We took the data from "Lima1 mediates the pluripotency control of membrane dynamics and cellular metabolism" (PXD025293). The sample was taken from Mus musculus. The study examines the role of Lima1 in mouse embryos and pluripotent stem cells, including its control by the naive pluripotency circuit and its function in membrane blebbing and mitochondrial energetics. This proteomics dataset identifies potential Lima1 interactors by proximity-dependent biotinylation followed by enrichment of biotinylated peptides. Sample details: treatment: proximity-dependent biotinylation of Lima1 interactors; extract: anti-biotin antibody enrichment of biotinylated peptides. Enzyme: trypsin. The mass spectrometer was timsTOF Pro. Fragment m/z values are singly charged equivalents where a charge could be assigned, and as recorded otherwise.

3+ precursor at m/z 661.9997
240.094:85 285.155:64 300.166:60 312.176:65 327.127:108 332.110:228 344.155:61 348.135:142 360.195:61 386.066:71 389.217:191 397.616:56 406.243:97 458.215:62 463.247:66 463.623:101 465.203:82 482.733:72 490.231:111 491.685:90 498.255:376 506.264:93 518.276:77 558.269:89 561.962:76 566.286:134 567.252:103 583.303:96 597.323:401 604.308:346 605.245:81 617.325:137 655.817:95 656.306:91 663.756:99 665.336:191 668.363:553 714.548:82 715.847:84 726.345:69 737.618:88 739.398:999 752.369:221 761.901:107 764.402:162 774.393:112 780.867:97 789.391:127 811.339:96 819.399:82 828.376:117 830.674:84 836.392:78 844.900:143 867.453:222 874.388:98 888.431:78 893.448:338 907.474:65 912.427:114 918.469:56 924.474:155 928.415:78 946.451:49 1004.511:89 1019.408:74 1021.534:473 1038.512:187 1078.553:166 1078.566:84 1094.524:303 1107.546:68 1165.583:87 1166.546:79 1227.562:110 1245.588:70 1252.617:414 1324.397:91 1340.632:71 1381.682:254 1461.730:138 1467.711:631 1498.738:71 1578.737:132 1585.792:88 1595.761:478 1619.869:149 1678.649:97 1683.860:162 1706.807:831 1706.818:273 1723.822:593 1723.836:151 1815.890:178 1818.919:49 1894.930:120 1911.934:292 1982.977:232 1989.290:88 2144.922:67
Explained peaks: y2 312.18, y3 498.26, y4 597.32, y5 668.36, y6 739.40, y7 867.45, y8 924.47, y9 1021.53, y10 1078.55, y11 1165.58, y11^2+ 583.30, y12 1252.62, y14 1467.71, y15 1595.76, y16 1723.82, b3 389.22, b5 604.31, b7 819.40, b12 1245.59, y9-NH3 1004.51, y15-NH3 1578.74, y15-H2O^2+ 789.39, y16-NH3 1706.81, y17-H2O 1818.92, b8-H2O 888.43, b12-H2O 1227.56, int(QQS) 344.16
Candidate: FLQQSQSSGPGQAAVWHR
Match confidence: very high
Mods: none | Theoretical neutral mass: 1982.9711 Da | Error: +3.1 ppm | Explained intensity: 48% | Cleavages seen: 15 of 17 | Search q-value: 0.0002 | Protein: 26S proteasome non-ATPase regulatory subunit 13 (Psmd13, Q9WVJ2) | Measured neutral mass: 1982.977 Da | Peptide ends: one end was not made by the enzyme | Order taken from the database: F1-L2, H17-R18